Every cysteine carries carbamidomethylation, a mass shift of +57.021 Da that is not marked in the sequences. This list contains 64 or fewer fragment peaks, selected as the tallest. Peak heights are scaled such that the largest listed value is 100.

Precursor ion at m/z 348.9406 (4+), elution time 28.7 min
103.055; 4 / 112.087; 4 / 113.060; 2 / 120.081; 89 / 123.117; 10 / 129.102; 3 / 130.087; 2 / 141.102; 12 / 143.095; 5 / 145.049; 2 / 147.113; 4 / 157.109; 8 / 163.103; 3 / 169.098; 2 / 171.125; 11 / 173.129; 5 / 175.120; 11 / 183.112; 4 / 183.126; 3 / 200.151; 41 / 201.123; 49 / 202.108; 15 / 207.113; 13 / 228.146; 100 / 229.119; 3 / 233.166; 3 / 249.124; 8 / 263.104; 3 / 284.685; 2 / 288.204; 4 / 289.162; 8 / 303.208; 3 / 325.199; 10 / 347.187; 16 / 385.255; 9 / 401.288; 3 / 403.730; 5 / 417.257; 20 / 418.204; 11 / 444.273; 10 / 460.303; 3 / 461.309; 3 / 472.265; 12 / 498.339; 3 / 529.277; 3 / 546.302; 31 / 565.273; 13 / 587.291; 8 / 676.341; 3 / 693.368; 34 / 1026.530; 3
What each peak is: 112.087 imm R-NH3 | 120.081 imm F | 129.102 y(1)-H2O | 130.087 y(1)-NH3 | 141.102 int. AP-CO | 147.113 y(1) | 163.103 b(3)++ | 169.098 int. AP | 200.151 a(2) | 201.123 int. DL-CO | 228.146 b(2) | 229.119 int. DL | 263.104 int. FD | 325.199 b(3) | 347.187 y(5)++ | 403.730 y(6)++ | 417.257 y(3) | 444.273 a(4) | 472.265 b(4) | 529.277 y(4)-NH3 | 546.302 y(4) | 587.291 b(5) | 676.341 y(5)-NH3 | 693.368 y(5)
What it could be:
1) RAPFDLFENRK (confidence 99%)
Elemental formula: C63H97N19O17
Calculated mass: 1391.7310 Da
Bonds covered: 8 of 10
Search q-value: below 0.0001
Protein: Heat shock protein HSP 90-alpha (HSP90AA1, P07900)

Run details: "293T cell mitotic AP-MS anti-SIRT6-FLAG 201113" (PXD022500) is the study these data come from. The analysed material came from Homo sapiens. The study asks how SIRT6 and the anaphase-promoting complex (APC/C) regulate each other during mitosis. HEK293T cells stably expressing FLAG-tagged SIRT6 or an empty vector were arrested in mitosis with paclitaxel, and anti-FLAG immunoprecipitates were analysed by affinity purification mass spectrometry to find SIRT6 interaction partners. The sample: strain: HEK293T; material: cells; treatment: paclitaxel (mitotic arrest); time: mitosis; medium: DMEM with 10% fetal bovine serum; extract: anti-FLAG immunoprecipitation, in-gel digest. The protein sample was treated with trypsin for digestion. Spectra from Q Exactive HF, fragmentation method HCD.